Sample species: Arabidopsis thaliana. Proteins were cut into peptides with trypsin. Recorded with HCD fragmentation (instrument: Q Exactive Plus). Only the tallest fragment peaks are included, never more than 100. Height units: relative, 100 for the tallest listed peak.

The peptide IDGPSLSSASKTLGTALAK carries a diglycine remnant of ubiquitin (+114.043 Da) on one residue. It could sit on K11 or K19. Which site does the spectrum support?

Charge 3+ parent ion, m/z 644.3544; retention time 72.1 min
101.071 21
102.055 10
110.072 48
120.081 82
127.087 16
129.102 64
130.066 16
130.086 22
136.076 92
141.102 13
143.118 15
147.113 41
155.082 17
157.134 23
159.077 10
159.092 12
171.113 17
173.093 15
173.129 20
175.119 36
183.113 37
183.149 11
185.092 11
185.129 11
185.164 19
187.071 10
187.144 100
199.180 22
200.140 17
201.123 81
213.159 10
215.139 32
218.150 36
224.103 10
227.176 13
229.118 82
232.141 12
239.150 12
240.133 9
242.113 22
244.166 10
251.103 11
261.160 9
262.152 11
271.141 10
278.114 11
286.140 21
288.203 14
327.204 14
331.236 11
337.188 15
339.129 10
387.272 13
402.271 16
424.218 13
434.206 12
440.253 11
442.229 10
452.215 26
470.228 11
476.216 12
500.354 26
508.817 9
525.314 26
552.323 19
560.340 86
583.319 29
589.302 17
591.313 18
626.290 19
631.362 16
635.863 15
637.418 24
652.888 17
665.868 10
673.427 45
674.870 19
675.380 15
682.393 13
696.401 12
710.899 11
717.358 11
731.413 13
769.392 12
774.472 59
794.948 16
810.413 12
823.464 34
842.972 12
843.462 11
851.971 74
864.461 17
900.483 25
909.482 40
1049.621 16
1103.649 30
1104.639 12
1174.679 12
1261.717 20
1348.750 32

The site is K11: IDGPSLSSASK[GG]TLGTALAK. Modification at K11 explains y6 at 560.340, y7 at 673.427 and y8 at 774.472; modification at K19 does not.

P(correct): 99%
Peaks accounted for:
127.087 → int GP-28
129.102 → y1-18
130.086 → y1-17
143.118 → int LG-28
147.113 → y1
155.082 → int GP
157.134 → int AL-28
159.077 → int SA
171.113 → int LG
173.093 → int TA
185.092 → int PS
185.129 → int AL
187.144 → int TL-28
200.140 → y2-18
201.123 → a2
215.139 → int TL
218.150 → y2
224.103 → int GPS-18
229.118 → b2
242.113 → int GPS
286.140 → b3
331.236 → y3
402.271 → y4
442.229 → a5
452.215 → b5-18
470.228 → b5
508.817 → y9^2+
552.323 → y10^2+
560.340 → y6
583.319 → b6
631.362 → y12^2+
665.868 → y13-18^2+
673.427 → y7
674.870 → y13^2+
731.413 → y14^2+
774.472 → y8
810.413 → b9-18
823.464 → y16^2+
842.972 → y17-18^2+
843.462 → y17-17^2+
851.971 → y17^2+
900.483 → y18-18^2+
909.482 → y18^2+
1103.649 → y10
1174.679 → y11
1261.717 → y12
1348.750 → y13